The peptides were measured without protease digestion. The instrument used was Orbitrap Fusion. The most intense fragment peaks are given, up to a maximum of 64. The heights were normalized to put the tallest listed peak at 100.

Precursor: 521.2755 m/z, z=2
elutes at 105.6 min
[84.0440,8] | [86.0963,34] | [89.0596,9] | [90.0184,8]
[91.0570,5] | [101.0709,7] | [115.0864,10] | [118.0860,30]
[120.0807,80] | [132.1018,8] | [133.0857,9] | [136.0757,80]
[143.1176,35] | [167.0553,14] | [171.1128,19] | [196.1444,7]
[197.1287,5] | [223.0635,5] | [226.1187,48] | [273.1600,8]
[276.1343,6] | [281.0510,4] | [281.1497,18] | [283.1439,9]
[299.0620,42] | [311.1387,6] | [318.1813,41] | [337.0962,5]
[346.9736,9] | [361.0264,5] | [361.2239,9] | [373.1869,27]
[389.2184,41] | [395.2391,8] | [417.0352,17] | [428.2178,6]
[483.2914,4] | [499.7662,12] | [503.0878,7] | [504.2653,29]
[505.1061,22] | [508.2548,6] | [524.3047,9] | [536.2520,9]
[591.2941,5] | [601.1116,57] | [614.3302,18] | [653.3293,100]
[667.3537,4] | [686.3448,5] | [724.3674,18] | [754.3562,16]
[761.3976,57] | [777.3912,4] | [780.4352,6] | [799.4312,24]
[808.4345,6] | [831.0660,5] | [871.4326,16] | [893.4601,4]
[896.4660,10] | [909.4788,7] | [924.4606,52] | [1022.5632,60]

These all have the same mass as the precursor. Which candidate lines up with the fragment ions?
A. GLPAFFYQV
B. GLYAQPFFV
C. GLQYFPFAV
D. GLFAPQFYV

D: GLFAPQFYV.

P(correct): 99%
Annotation:
mz,ion
84.0440,Q-NH3 immonium
86.0963,L/I immonium
101.0709,Q immonium
118.0860,y1+
120.0807,F immonium
136.0757,Y immonium
143.1176,a2+
171.1128,b2+
226.1187,int(PQ)
276.1343,int(QF)
281.1497,y2+
283.1439,int(FY-CO)
311.1387,int(FY)
318.1813,b3+
361.2239,a4+
373.1869,int(PQF)
389.2184,b4+
428.2178,y3+
536.2520,int(PQFY)
614.3302,b6+
653.3293,y5+
724.3674,y6+
761.3976,b7+
871.4326,y7+
896.4660,a8+
924.4606,b8+